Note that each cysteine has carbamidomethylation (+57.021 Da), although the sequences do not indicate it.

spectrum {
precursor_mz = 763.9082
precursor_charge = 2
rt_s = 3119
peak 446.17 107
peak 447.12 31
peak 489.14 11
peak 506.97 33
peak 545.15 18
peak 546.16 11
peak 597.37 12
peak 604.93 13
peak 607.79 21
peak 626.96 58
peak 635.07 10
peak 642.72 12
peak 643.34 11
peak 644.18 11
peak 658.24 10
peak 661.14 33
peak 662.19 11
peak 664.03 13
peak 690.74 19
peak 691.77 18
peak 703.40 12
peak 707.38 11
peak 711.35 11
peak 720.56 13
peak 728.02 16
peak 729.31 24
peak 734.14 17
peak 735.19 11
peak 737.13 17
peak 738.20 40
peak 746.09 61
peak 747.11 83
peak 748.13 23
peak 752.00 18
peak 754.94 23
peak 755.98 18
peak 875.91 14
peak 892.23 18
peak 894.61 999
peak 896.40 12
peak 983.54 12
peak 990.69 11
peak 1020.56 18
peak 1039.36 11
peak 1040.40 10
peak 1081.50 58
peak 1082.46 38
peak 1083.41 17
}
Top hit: VNVIEAQDLVPSDK
P(correct): 0.90
Mods: none | Molecular formula: C66H111N17O24 | Bonds covered: 2 of 13 | Precursor neutral mass: 1525.802 Da | Residues whose order the peaks leave open: V1-V3, I4-V10, P11-K14
Explained peaks: 446.17 -> y4 | 447.12 -> y4 isotope | 607.79 -> y11++ | 754.94 -> prec-H2O++ | 1081.50 -> b10 | 1082.46 -> b10 isotope

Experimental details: The proteins were cleaved with trypsin. Fragmented using CID. Fragments were measured at unit resolution, so match them within 0.5 m/z.